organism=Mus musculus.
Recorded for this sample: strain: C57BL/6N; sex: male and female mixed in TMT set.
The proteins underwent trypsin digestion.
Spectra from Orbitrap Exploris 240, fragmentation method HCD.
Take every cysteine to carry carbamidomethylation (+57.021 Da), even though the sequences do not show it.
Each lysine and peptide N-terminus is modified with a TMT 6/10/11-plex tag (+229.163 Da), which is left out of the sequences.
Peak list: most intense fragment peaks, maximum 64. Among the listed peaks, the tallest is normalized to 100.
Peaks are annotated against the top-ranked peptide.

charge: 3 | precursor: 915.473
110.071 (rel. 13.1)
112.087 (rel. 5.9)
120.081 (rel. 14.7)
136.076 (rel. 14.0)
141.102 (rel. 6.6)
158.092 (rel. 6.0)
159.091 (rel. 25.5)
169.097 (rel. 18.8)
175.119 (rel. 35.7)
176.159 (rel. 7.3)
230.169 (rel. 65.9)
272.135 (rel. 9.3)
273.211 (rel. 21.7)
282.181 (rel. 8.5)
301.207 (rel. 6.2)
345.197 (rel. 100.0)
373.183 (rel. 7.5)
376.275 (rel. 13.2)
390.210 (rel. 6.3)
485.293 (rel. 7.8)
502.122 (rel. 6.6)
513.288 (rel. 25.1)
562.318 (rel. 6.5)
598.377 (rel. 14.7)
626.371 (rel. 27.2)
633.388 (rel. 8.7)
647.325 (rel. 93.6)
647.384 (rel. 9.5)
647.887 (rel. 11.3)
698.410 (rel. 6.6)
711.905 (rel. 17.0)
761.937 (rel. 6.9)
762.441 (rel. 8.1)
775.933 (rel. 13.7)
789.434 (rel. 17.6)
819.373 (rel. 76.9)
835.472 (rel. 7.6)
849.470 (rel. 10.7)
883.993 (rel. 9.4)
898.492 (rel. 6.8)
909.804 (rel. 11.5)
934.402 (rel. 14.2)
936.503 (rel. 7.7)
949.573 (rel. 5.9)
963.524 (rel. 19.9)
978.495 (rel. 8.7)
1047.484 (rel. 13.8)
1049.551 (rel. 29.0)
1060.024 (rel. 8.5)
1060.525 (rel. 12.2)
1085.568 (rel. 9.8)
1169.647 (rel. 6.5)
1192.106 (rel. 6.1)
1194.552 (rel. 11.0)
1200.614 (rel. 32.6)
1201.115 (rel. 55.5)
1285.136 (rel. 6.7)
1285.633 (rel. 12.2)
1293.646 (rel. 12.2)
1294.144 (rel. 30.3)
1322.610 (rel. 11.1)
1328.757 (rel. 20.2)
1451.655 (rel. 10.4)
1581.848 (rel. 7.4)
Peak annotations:
- 112.087: imm. R-NH3
- 120.081: imm. F
- 136.076: imm. Y
- 141.102: PA-CO internal
- 158.092: y1-NH3
- 159.091: imm. W
- 169.097: PA internal
- 175.119: y1
- 230.169: tag ion
- 272.135: y2-NH3
- 282.181: PAI internal
- 345.197: b1
- 373.183: y3-NH3
- 390.210: y3
- 485.293: a3
- 513.288: b3
- 598.377: a4
- 626.371: b4
- 647.325: y5
- 647.384: b7^2+
- 647.887: b7^2+ isotope
- 711.905: b8^2+
- 775.933: b9^2+
- 789.434: b5
- 819.373: y7
- 849.470: b10^2+
- 909.804: p-NH3^3+
- 934.402: y8
- 936.503: b6
- 949.573: PAIYFK internal
- 963.524: b12^2+
- 978.495: y14^2+
- 1047.484: y9
- 1049.551: b14^2+
- 1060.024: y15^2+
- 1060.525: y15^2+ isotope
- 1192.106: y18-NH3^2+
- 1194.552: y10
- 1200.614: y18^2+
- 1201.115: y18^2+ isotope
- 1322.610: y11
- 1451.655: y12
Top hit: DPAIYFKEQFLDGDAWTNR (prob. 0.99)
Formula: C121[13C]8H188N28[15N]2O36 | Theoretical neutral mass: 2743.4012 Da | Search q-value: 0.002 | Protein: Calreticulin (Calr, P14211) | Location: 18-36 | Protein's organism: Mus musculus | Observed mass: 2743.397 Da